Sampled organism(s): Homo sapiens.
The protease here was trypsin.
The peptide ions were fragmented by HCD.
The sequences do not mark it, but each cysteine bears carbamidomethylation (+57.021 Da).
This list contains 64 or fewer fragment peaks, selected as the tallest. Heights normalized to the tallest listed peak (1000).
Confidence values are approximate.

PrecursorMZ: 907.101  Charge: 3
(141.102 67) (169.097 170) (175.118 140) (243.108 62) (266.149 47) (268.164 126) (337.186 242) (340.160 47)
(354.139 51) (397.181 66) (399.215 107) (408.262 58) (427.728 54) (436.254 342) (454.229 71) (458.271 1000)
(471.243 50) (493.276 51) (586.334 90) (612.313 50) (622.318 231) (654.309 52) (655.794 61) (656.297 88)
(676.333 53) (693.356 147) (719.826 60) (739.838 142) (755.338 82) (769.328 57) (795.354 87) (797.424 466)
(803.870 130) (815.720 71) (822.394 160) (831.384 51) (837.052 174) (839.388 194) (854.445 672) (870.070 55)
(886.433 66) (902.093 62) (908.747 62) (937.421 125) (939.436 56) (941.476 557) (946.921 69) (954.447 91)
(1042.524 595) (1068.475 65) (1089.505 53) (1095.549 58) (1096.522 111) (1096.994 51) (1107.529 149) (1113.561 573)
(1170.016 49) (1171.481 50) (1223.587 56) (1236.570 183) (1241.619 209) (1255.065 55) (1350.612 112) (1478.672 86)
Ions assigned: 141.102 = a2, 169.097 = b2, 175.118 = y1, 243.108 = internal NQ, 266.149 = b3, 268.164 = internal PAV, 337.186 = b4, 340.160 = internal PNQ, 397.181 = internal GPNQ, 399.215 = y7^2, 408.262 = a5, 427.728 = y8^2, 436.254 = b5, 454.229 = internal PAVGE, 458.271 = y4, 471.243 = y9^2, 493.276 = b6, 586.334 = y5, 612.313 = y12-H2O^2, 622.318 = b7, 676.333 = y13-H2O^2, 693.356 = b8, 739.838 = b14^2, 795.354 = b15-NH3^2, 797.424 = y7, 803.870 = b15^2, 822.394 = b9, 839.388 = b16^2, 854.445 = y8, 937.421 = b10, 941.476 = y9, 1042.524 = y10, 1095.549 = y11-H2O, 1107.529 = b11, 1113.561 = y11, 1236.570 = b12, 1241.619 = y12, 1350.612 = b13, 1478.672 = b14
Sequence: PAPAVGEAEDK[+42.0106]ENQQATSGPNQPSVR (99%)
Modified residues: acetylation on K11; Formula: C112H179N35O44; Monoisotopic mass: 2718.2845 Da; Protein: Y-box-binding protein 3 (YBX3, P16989); Location: 301-326; Species: Homo sapiens